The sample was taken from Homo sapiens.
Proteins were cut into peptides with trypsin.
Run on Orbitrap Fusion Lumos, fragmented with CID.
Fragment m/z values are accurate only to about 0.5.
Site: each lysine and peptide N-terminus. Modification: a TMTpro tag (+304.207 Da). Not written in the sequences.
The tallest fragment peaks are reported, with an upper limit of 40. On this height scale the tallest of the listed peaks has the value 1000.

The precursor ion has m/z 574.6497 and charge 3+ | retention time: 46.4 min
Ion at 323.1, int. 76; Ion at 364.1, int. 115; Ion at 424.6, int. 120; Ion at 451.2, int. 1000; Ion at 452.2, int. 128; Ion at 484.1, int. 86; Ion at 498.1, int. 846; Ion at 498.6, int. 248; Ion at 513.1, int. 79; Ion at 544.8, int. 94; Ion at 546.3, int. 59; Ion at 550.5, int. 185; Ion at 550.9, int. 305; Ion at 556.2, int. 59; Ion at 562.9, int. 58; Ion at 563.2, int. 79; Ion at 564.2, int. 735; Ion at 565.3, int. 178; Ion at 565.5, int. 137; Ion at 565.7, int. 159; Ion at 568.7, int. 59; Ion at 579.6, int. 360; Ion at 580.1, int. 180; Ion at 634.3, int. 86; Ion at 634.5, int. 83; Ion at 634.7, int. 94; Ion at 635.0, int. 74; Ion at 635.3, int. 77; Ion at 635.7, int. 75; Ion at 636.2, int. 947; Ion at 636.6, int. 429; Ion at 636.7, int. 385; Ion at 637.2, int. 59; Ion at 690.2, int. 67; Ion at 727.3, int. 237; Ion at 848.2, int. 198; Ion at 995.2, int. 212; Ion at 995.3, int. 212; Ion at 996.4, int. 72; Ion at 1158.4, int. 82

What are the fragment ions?
364.1 [y3^2], 424.6 [b5^2], 451.2 [y1], 452.2 [y1 iso1], 498.1 [b6^2], 546.3 [y2-H2O], 564.2 [y2], 565.3 [y2 iso1], 568.7 [p-H2O^3], 579.6 [b7^2], 636.2 [b8^2], 727.3 [y3], 848.2 [b5], 995.2 [b6], 1158.4 [b7]

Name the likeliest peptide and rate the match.
QDGDQFYIK (confident, 98%)

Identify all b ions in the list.
b5, b6, b7 and b8.